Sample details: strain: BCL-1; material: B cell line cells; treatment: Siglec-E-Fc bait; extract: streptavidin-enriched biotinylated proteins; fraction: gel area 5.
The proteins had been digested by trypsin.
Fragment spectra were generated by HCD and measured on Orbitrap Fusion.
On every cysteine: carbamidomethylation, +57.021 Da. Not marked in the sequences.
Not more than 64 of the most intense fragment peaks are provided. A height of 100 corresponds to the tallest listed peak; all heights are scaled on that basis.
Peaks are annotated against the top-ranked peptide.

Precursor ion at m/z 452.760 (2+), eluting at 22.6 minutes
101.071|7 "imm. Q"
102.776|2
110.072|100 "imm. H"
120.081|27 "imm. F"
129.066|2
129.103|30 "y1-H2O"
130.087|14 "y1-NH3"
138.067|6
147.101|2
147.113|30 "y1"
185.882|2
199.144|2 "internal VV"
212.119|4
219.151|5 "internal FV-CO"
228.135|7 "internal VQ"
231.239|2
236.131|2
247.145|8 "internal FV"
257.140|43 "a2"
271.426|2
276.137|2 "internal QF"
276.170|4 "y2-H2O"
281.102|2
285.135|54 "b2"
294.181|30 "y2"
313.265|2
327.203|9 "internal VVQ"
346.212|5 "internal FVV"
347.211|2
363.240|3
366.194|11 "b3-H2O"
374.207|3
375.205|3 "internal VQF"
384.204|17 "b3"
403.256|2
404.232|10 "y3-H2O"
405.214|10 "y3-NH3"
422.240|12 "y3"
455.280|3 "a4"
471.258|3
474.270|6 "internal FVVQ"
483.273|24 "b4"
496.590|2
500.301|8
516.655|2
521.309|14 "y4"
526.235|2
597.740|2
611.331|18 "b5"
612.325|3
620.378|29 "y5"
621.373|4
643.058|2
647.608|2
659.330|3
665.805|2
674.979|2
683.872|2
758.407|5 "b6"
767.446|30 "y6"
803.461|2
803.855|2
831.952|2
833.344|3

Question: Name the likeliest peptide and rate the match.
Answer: HFVVQFK (secure, 99%)

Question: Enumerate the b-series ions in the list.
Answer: b2, b3, b4, b5 and b6.

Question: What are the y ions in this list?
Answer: y1, y2, y3, y4, y5 and y6.